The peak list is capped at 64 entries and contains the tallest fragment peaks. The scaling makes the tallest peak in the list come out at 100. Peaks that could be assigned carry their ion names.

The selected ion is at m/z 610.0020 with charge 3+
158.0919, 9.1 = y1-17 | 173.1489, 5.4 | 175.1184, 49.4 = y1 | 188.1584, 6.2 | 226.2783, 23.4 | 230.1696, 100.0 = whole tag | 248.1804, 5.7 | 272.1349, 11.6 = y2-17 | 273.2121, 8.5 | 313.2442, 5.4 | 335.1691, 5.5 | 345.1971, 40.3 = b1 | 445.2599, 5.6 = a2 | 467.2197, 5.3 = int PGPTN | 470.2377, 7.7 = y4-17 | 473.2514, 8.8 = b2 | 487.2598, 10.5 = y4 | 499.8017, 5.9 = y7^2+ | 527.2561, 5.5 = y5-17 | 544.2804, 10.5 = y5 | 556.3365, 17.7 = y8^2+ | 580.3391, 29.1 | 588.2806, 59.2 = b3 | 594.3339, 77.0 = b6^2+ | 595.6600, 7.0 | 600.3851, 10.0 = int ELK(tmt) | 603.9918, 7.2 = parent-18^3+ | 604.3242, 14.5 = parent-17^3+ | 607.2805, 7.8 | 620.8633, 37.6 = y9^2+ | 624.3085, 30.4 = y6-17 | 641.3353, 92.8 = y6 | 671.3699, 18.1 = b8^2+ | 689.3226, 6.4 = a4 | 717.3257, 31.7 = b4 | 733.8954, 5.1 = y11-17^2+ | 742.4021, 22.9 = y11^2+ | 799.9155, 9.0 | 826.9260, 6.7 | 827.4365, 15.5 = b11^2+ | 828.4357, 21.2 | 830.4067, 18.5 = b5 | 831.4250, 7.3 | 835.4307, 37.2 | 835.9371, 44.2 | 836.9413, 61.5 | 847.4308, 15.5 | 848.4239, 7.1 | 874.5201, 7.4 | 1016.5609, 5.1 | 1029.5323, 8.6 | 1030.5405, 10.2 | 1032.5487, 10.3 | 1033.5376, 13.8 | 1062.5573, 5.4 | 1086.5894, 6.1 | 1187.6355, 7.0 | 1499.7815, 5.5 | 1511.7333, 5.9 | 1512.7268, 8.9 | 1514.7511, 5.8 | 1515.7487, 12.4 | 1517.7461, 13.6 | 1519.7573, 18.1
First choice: (tmt)-DQDELK(tmt)PGPTNR (confidence 99%)
Modified residues: a TMT 6/10/11-plex tag on the N-terminus and a TMT 6/10/11-plex tag on K6
Molecular formula: C72[13C]8H132N20[15N]2O26
Monoisotopic mass: 1826.9892 Da
Cleavages seen: 9 of 11
From protein: Scaffold attachment factor B2 (SAFB2, Q14151)
Protein positions: 546-557
Taxon: Homo sapiens
Observed mass: 1826.984 Da
Order not shown by the fragments: P9-N11

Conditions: The material is from Homo sapiens. Conditions of this sample: strain: SaOS-2; material: osteosarcoma cells; tmt mix: MST4 overexpression and empty vector control, three replicates each. Proteins were proteolysed with trypsin. MS/MS on Orbitrap Fusion, fragmentation by HCD.